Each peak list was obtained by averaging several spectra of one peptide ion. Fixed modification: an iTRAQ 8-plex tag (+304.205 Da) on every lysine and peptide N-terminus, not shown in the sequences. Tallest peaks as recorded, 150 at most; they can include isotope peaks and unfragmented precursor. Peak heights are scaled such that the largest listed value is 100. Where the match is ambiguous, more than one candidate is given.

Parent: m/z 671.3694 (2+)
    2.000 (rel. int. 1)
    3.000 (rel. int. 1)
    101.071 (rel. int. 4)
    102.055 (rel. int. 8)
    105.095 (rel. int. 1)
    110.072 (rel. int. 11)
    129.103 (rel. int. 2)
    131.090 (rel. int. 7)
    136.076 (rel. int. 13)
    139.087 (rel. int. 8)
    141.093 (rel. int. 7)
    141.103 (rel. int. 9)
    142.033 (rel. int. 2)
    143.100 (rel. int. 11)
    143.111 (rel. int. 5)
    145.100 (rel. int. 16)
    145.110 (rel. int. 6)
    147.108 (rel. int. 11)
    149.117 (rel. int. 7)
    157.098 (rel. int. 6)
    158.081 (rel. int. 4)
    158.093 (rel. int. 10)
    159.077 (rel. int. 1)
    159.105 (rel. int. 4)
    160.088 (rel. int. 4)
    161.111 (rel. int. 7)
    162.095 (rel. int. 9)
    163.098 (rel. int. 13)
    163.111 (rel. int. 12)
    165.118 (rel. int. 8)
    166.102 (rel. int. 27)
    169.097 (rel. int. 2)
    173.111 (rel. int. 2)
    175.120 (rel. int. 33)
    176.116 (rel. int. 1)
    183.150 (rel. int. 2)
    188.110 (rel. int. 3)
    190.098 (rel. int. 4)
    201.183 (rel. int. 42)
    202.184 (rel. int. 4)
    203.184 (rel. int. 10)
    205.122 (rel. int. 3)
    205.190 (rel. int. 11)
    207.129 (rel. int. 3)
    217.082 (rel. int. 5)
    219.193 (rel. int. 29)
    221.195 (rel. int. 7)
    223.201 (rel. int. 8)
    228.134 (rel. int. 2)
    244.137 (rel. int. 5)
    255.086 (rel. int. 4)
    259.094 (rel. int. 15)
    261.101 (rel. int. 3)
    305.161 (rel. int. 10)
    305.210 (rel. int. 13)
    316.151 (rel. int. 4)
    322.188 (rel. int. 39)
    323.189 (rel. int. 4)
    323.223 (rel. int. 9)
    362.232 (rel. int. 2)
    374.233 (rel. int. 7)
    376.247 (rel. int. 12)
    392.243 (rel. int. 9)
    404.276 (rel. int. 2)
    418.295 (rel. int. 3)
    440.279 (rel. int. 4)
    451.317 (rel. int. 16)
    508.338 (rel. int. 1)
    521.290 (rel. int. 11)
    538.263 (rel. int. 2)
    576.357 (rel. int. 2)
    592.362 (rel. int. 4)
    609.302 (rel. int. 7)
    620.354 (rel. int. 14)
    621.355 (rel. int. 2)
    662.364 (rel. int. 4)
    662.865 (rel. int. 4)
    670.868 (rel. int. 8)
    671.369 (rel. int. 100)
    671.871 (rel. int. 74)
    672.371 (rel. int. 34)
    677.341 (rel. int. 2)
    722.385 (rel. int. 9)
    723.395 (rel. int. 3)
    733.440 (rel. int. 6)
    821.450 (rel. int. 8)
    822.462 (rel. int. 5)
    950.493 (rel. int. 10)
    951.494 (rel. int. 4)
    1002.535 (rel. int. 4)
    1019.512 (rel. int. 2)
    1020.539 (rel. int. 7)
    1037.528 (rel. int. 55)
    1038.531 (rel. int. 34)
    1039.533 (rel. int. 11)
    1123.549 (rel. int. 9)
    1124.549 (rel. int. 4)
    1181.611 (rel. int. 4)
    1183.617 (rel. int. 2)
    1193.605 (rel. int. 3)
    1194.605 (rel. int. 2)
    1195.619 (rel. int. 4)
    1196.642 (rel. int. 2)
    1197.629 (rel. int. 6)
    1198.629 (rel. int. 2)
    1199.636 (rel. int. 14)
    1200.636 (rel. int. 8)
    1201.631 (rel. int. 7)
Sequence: SEVLASEFR
Match confidence: almost certain
Modified residues: only the fixed ones
Molecular formula: C52[13C]7H96N15[15N]O19
Cleavages seen: 7 of 8
Source protein: Uncharacterized electron transport protein YkgF (ykgF, P77536)
Explained peaks: 102.055 E immonium | 158.093 y(1)-NH3 | 175.120 y(1) | 305.161 y(5)++ | 305.210 tag ion | 322.188 y(2) | 323.189 y(2) 13C | 392.243 b(1) | 521.290 b(2) | 538.263 y(4) | 592.362 a(3) | 609.302 y(5) | 620.354 b(3) | 621.355 b(3) 13C | 662.364 p-H2O++ | 662.865 p-NH3++ | 671.369 p++ | 671.871 p++ 13C | 672.371 p++ 13C2 | 722.385 y(6) | 723.395 y(6) 13C | 733.440 b(4) | 821.450 y(7) | 822.462 y(7) 13C | 950.493 y(8) | 951.494 y(8) 13C | 1002.535 b(7)-H2O | 1020.539 b(7)

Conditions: Sampled organism(s): Escherichia coli. The experiment used HCD for fragmentation.